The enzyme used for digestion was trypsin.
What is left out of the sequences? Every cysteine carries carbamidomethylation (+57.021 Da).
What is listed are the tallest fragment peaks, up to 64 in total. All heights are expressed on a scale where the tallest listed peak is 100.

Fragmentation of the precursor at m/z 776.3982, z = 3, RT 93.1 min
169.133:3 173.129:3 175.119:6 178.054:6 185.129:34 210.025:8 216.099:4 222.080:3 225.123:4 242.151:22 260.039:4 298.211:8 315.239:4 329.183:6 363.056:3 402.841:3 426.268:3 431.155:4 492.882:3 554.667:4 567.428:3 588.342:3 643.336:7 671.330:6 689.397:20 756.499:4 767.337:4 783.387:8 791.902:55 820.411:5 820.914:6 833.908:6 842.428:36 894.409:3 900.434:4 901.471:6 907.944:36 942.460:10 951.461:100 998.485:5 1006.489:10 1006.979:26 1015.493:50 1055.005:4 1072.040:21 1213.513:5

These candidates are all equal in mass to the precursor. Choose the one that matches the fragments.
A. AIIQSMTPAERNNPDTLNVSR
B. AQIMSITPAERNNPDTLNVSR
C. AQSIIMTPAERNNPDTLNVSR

Answer: A
Number of matched b and y ions: 13 for A, 7 for B and 8 for C.

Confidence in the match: very strong
Explained peaks: {"y(17)^2": 951.461, "y(14)^2": 791.902, "y(18)^2": 1015.493, "y(16)^2": 907.944, "b(2)": 185.129, "y(18)-NH3^2": 1006.979, "internal IQ": 242.151, "y(19)^2": 1072.040, "y(6)": 689.397, "y(17)-H2O^2": 942.460, "y(18)-H2O^2": 1006.489, "y(14)-NH3^2": 783.387, "b(3)": 298.211, "y(11)^2": 643.336, "y(8)": 901.471, "y(1)": 175.119, "y(15)-NH3^2": 833.908, "internal IQS": 329.183, "y(9)-NH3": 998.485, "internal QS": 216.099, "y(5)": 588.342, "b(4)": 426.268}